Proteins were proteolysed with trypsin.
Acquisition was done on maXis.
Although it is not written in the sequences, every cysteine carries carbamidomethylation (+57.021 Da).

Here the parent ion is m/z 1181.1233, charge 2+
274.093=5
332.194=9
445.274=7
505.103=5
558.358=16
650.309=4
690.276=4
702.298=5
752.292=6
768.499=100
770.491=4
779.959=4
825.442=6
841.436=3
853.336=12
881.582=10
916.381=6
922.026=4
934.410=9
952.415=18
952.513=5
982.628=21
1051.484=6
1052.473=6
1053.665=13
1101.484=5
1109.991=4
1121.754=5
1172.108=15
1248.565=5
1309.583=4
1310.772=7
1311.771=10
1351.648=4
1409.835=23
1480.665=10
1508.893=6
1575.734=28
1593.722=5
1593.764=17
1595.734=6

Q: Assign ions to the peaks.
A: {"y3": 332.194, "y4": 445.274, "y5": 558.358, "b7": 752.292, "y7": 768.499, "b8": 853.336, "y8": 881.582, "b9-H2O": 934.410, "b9": 952.415, "y9": 982.628, "b10": 1051.484, "y10": 1053.665, "precursor-H2O++": 1172.108, "y12": 1310.772, "y12 isotope": 1311.771, "y13": 1409.835, "b14": 1480.665, "y14": 1508.893, "b15-H2O": 1575.734, "b15": 1593.764}

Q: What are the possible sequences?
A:
* DAGFETMTVVQEATLPIILQGK | 0.99

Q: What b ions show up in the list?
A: b7, b8, b9, b10, b14 and b15.

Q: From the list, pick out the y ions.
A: y3, y4, y5, y7, y8, y9, y10, y12, y13 and y14.